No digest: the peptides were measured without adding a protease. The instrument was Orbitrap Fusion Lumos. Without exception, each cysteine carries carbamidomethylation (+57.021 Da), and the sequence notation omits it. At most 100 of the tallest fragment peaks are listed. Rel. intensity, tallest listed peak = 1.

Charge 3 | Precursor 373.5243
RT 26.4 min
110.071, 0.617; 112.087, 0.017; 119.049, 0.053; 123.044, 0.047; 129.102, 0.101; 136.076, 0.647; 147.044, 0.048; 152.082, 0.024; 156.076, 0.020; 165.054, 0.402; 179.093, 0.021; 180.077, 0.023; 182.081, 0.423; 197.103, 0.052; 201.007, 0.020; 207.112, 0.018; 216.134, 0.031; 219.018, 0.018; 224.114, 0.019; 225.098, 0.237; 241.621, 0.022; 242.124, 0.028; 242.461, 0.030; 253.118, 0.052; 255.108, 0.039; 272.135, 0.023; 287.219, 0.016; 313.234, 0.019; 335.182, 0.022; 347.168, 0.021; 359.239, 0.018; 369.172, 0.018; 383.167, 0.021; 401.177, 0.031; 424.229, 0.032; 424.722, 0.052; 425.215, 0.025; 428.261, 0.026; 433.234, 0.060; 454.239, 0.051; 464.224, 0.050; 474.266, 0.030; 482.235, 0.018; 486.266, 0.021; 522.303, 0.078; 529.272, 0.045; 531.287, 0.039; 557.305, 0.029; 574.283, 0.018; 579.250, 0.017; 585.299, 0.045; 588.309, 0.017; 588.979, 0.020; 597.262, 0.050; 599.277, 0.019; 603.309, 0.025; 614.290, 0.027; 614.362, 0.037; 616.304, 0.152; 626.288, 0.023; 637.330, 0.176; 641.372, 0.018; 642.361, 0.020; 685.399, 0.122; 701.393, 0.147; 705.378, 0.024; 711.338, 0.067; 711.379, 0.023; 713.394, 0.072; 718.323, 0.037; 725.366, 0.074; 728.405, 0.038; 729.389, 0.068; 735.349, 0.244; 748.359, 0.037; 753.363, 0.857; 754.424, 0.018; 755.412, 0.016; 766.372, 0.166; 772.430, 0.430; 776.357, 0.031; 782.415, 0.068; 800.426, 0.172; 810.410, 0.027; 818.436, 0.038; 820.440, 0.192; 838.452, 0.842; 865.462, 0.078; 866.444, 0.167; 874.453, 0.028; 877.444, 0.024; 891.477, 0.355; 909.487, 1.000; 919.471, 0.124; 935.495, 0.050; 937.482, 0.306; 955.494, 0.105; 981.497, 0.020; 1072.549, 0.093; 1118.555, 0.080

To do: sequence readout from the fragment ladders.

The 3+ precursor at m/z 373.5243 corresponds to a neutral mass of 1117.551 Da.

The y-ion series, read from the C-terminus, with a start of 19.018 (water plus a proton):
y1 182.081: +163.063 = Y
y2 253.118: +71.037 = A
y4 522.303: +269.185 = possibly L/I + R
y5 637.330: +115.027 = D
y6 766.372: +129.042 = E
y8 981.497: +215.125 = possibly K + S
What is left from the last y ion to MH+: 137.06 = H

b ladder, starting at 1.007 for a proton, read from the N-terminus:
b2 225.098: +224.091 = possibly H + S
b4 482.235: +257.137 = possibly E + K, or R + T
b5 597.262: +115.027 = D
b6 753.363: +156.101 = R
b7 866.444: +113.081 = L/I
b8 937.482: +71.038 = A
Last b ion to MH+ minus water: 163.07 = Y

Given the precursor mass, the b ion at 225.098 and the y ion at 981.497 break bonds that are 87.03 apart: S
Given the precursor mass, the b ion at 225.098 and the y ion at 766.372 break bonds that are 128.10 apart: K

Match: HSKEDRLAY, calculated mass 1117.552 Da. The mass differences alone cannot distinguish L from I.

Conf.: very strong
Peak identities:
a8 909.487
b6 753.363
a7 838.452
Y immonium 136.076
H immonium 110.071
y1 182.081
b8 937.482
b6-H2O 735.349
b2 225.098
y5 637.330
b7 866.444
y6 766.372
b8-H2O 919.471
precursor 1118.555
y4 522.303
a6 725.366
y2 253.118
b7-H2O(2+) 424.722
a2 197.103
a4 454.239
b5 597.262
b4-H2O 464.224
int. KEDR 529.272
y6-H2O 748.359
int. EDR 401.177
int. SK 216.134
b7-NH3(2+) 425.215
y7-NH3 877.444
int. DR 272.135
b4(2+) 241.621
b3-H2O 335.182
int. EDR-H2O 383.167
y8 981.497
b4 482.235
R-NH3 immonium 112.087
b5-H2O 579.250